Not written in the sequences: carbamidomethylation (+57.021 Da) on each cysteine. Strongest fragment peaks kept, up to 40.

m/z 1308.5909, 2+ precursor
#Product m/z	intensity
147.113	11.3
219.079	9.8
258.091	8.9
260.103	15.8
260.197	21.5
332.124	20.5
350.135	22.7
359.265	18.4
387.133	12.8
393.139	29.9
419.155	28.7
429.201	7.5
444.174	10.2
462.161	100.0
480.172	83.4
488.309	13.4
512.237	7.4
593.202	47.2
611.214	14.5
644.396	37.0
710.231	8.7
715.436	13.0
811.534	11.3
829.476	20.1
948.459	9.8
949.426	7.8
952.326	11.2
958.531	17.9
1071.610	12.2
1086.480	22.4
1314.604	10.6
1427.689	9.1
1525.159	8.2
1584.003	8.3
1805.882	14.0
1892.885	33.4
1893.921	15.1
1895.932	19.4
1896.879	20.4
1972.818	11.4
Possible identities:
1. [Carbamyl]-SFDSMISTNCTEELENAGVEVLK | confident, 99%
Modifications: carbamylation on the N-terminus
Precursor error: -2.2 ppm
Share of listed intensity explained: 69%
Peaks accounted for:
| m/z | ion |
|---|---|
| 147.113 | y1 |
| 260.197 | y2 |
| 359.265 | y3 |
| 488.309 | y4 |
| 644.396 | y6 |
| 715.436 | y7 |
| 829.476 | y8 |
| 958.531 | y9 |
| 1071.610 | y10 |
| 1805.882 | y16 |
| 1892.885 | y17 |
| 393.139 | b3 |
| 480.172 | b4 |
| 611.214 | b5 |
| 260.103 | b2-H2O |
| 462.161 | b4-H2O |
| 593.202 | b5-H2O |
| 219.079 | int(SM) |
| 332.124 | int(FDS-H2O) |
| 350.135 | int(FDS) |

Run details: The sample derives from Homo sapiens. Conditions of this sample: clinical group: histologically normal; time: adult; material: monocytes; extract: basic reversed-phase peptide fractionation; method: basic reversed-phase fractionation, LTQ Orbitrap Elite; fraction: 06. Proteins were cut into peptides with trypsin. For these spectra the fragmentation method was HCD.